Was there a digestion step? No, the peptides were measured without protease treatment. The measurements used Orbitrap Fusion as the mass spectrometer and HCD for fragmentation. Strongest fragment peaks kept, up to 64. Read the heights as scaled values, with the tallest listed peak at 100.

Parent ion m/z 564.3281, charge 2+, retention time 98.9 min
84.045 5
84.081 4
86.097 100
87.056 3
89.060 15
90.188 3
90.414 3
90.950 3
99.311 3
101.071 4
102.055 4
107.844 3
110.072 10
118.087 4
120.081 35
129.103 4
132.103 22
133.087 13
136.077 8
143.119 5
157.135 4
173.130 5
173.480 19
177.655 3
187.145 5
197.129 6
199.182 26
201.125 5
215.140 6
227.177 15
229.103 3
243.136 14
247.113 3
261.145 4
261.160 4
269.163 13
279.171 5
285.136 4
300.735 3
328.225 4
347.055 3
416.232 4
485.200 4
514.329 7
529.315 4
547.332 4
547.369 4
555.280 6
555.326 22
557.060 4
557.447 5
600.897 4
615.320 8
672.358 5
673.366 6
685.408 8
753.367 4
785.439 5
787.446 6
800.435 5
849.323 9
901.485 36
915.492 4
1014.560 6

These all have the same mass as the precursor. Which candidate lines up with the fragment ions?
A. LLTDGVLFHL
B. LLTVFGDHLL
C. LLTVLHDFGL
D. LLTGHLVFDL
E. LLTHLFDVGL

A, which is LLTDGVLFHL.

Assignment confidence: near certain
Annotation: 132.103 y1; 269.163 y2; 416.232 y3; 529.315 y4; 685.408 y6; 800.435 y7; 901.485 y8; 1014.560 y9; 227.177 b2; 328.225 b3; 199.182 a2; 555.326 precursor-H2O++; 187.145 int LT-CO; 197.129 int LT-H2O; 215.140 int LT; 261.160 int LF; 285.136 int FH; 86.097 immonium L/I; 110.072 immonium H; 120.081 immonium F